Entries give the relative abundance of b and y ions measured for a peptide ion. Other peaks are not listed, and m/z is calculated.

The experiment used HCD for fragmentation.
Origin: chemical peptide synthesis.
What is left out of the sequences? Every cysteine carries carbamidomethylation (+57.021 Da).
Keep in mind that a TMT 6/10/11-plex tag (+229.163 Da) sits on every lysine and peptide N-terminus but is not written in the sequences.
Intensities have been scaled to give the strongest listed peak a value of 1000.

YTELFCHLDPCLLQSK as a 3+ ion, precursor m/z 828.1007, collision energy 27
productMz:1408.677 height:30 label:b9
productMz:1302.729 height:20 label:y9
productMz:1189.645 height:90 label:y8
productMz:1180.566 height:10 label:b7
productMz:1074.618 height:280 label:y7
productMz:1045.534 height:20 label:y15(2+)
productMz:1043.507 height:70 label:b6
productMz:1010.497 height:30 label:b14(2+)
productMz:977.565 height:20 label:y6
productMz:946.468 height:50 label:b13(2+)
productMz:889.926 height:60 label:b12(2+)
productMz:883.476 height:60 label:b5
productMz:833.384 height:60 label:b11(2+)
productMz:817.534 height:50 label:y5
productMz:753.368 height:20 label:b10(2+)
productMz:736.408 height:40 label:b4
productMz:720.398 height:40 label:y10(2+)
productMz:704.842 height:1000 label:b9(2+)
productMz:704.450 height:130 label:y4
productMz:647.329 height:170 label:b8(2+)
productMz:623.324 height:30 label:b3
productMz:595.326 height:20 label:y8(2+)
productMz:591.366 height:140 label:y3
productMz:590.787 height:270 label:b7(2+)
productMz:537.813 height:190 label:y7(2+)
productMz:463.308 height:130 label:y2
productMz:393.234 height:20 label:b1
productMz:376.276 height:60 label:y1

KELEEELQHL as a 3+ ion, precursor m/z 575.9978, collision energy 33
productMz:1329.767 height:20 label:b7
productMz:797.946 height:10 label:b9(2+)
productMz:729.416 height:1000 label:b8(2+)
productMz:665.387 height:560 label:b7(2+)
productMz:608.845 height:700 label:b6(2+)
productMz:544.324 height:130 label:b5(2+)
productMz:510.303 height:20 label:y4
productMz:479.802 height:70 label:b4(2+)
productMz:415.281 height:30 label:b3(2+)
productMz:397.219 height:20 label:y3
productMz:358.739 height:60 label:b2(2+)
productMz:294.218 height:10 label:b1(2+)
productMz:269.161 height:540 label:y2

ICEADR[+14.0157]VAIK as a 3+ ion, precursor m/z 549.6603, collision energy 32
productMz:818.392 height:500 label:b5
productMz:703.365 height:100 label:b4
productMz:659.465 height:250 label:y4
productMz:652.863 height:280 label:y9(2+)
productMz:636.353 height:90 label:b9(2+)
productMz:632.328 height:240 label:b3
productMz:579.811 height:60 label:b8(2+)
productMz:572.848 height:70 label:y8(2+)
productMz:560.397 height:600 label:y3
productMz:508.327 height:370 label:y7(2+)
productMz:503.285 height:110 label:b2
productMz:494.758 height:180 label:b6(2+)
productMz:489.360 height:280 label:y2
productMz:415.295 height:1000 label:y5(2+)
productMz:376.276 height:420 label:y1
productMz:343.254 height:160 label:b1

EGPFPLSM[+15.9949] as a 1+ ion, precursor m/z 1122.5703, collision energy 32
productMz:957.524 height:110 label:b7
productMz:870.492 height:210 label:b6
productMz:764.365 height:40 label:y7
productMz:757.408 height:100 label:b5
productMz:660.355 height:1000 label:b4
productMz:610.291 height:20 label:y5
productMz:513.287 height:210 label:b3
productMz:463.222 height:320 label:y4
productMz:416.234 height:360 label:b2
productMz:366.169 height:10 label:y3
productMz:359.213 height:600 label:b1
productMz:253.085 height:140 label:y2
productMz:166.053 height:30 label:y1

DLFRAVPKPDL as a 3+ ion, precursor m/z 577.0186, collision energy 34
productMz:968.598 height:118 label:y7
productMz:931.556 height:118 label:b6
productMz:897.561 height:59 label:y6
productMz:798.492 height:1000 label:y5
productMz:701.440 height:118 label:y4
productMz:693.437 height:706 label:b8(2+)
productMz:692.929 height:647 label:y10(2+)
productMz:636.387 height:176 label:y9(2+)
productMz:605.350 height:235 label:b3
productMz:466.282 height:471 label:b6(2+)
productMz:458.281 height:353 label:b2
productMz:416.748 height:235 label:b5(2+)
productMz:399.750 height:235 label:y5(2+)
productMz:381.229 height:647 label:b4(2+)
productMz:345.197 height:588 label:b1
productMz:344.182 height:588 label:y3